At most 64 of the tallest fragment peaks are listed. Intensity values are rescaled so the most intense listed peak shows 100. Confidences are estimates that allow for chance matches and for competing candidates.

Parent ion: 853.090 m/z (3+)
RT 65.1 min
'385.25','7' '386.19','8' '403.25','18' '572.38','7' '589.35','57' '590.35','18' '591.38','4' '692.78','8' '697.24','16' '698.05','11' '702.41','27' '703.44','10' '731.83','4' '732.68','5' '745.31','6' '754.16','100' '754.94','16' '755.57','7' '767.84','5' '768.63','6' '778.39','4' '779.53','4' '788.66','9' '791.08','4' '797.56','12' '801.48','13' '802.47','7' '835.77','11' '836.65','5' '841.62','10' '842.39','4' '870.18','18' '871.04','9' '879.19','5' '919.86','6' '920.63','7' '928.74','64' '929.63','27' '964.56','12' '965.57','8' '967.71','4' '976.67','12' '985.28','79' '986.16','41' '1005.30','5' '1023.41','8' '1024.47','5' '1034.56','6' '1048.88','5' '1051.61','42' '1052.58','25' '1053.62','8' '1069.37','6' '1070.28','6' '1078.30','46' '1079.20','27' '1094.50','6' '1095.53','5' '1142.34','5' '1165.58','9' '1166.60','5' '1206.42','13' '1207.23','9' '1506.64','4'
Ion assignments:
385.25: y3-H2O+
386.19: y3-NH3+
403.25: y3+
572.38: y4-NH3+
589.35: y4+
590.35: y4+ iso1
697.24: b13++ or y11++
702.41: y5+
703.44: y5+ iso1
732.68: y12++
754.16: b14++
767.84: y13++
778.39: b7+
788.66: b15-H2O++
797.56: b15++
801.48: y6+
802.47: y6+ iso1
870.18: b16-H2O++
928.74: b17++
964.56: y7+
965.57: y7+ iso1
985.28: b18++
1023.41: b9+
1024.47: b9+ iso1
1034.56: y8-NH3+
1051.61: y8+
1052.58: y8+ iso1
1078.30: b19++
1094.50: b10+
1095.53: b10+ iso1
1165.58: b11+
1166.60: b11+ iso1
1206.42: b21++
1506.64: b14+
Possible peptides:
#1 VAQYSTQNMAANNISYVIWQQK (very strong, 99%)
Mods: none | Chemical formula: C113H173N31O35S | Intensity explained: 70% | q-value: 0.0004 | Order not fixed by the main ion series: V1-Q7, N8-M9, N12-I14

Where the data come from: Species listed for the study: Streptococcus agalactiae FSL S3-026 and Streptococcus dysgalactiae subsp. equisimilis SK1249. Proteolysis was carried out with trypsin. Low-resolution MS/MS; allow 0.5 m/z on fragment masses.